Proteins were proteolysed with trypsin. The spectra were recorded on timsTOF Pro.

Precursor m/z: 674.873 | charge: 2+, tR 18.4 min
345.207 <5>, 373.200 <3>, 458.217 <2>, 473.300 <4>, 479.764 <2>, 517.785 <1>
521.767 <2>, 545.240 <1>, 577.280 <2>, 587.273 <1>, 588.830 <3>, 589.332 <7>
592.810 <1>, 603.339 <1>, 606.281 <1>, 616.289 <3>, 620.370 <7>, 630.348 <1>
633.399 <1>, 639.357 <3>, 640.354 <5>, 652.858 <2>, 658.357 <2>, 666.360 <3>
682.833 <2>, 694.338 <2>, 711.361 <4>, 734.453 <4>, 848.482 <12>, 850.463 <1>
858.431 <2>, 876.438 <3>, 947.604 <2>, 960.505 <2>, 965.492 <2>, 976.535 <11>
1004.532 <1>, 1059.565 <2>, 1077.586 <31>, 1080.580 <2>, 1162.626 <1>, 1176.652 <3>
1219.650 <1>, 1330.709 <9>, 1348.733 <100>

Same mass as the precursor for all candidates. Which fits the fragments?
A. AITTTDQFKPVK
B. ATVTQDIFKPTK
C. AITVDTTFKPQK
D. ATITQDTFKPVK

ATVTQDIFKPTK, option B. Counting the matched b and y ions gives 1 for A, 12 for B, 1 for C and 3 for D.

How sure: 0.99
Annotated peaks:
mz,ion
345.207,y3+
373.200,b4+
458.217,int(TQDI)
473.300,y4+
479.764,y8-H2O++
588.830,y10++
592.810,b11-H2O++
603.339,y5-NH3+
616.289,b6+
620.370,y5+
630.348,y11-H2O++
639.357,y11++
666.360,parent-NH3++
711.361,b7-H2O+
848.482,y7+
858.431,b8-H2O+
876.438,b8+
976.535,y8+
1004.532,b9+
1059.565,y9-H2O+
1077.586,y9+
1176.652,y10+
1348.733,parent+